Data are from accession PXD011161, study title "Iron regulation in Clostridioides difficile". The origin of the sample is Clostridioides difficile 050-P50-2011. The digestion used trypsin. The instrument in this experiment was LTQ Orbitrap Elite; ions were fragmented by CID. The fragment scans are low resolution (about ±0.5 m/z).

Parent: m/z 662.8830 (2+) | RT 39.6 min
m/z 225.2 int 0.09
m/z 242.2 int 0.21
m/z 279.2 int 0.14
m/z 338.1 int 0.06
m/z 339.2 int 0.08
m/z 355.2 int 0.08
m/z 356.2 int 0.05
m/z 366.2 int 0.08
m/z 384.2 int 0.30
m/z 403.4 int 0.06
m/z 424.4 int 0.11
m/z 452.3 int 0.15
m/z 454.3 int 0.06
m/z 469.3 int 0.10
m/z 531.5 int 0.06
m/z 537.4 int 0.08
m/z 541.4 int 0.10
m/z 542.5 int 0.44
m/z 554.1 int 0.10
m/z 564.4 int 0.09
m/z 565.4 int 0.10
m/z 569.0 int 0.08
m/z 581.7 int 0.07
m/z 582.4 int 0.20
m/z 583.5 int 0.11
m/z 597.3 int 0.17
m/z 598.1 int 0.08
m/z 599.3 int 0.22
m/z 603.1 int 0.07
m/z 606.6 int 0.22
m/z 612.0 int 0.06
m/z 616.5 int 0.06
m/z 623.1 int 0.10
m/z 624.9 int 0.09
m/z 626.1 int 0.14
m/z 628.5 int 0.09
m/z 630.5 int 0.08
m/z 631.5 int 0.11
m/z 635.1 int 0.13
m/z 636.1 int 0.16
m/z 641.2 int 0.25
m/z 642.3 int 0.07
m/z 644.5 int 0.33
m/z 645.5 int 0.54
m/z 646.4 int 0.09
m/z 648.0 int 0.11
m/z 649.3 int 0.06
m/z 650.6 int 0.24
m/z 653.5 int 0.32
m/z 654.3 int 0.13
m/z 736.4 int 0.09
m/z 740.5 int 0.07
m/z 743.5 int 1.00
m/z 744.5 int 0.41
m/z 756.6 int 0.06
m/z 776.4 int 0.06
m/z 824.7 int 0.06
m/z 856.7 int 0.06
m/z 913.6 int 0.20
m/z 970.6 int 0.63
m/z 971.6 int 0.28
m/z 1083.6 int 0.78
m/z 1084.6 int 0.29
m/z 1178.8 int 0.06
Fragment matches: y4 (403.4), y6 +NE (646.4), y7 +P (743.5), y8 +I (856.7), y9 +G (913.6), y10 +G (970.6), y11 +L (1083.6), y11(2+) (542.5), y12(2+) +Q (606.6), b2 +IQ (242.2), b3 +L (355.2), b5 +GG (469.3), b6 +I (582.4), b12 (1178.8), b2-NH3 (225.2), b3-NH3 (338.1), b5-NH3 (452.3), b6-H2O (564.4), b6-NH3 (565.4), b8-NH3 (776.4), precursor-H2O(2+) (653.5), y7 isotope (744.5), y10 isotope (971.6), y11 isotope (1084.6)
Possible peptides:
1) IQLGGIPNEAGKK, 0.99
Modified residues: none
Calculated monoisotopic mass: 1323.7510 Da
Mass error: +0.3 ppm
Matched intensity: 55%
Backbone bonds with an ion: 9 of 12
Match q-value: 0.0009
Protein: PTS system mannose/fructose/sorbose transporter subunit IIB (sorB_2, A0AAX3H3L5)
Protein positions: 103-115
Species: Clostridioides difficile
Measured neutral mass: 1323.751 Da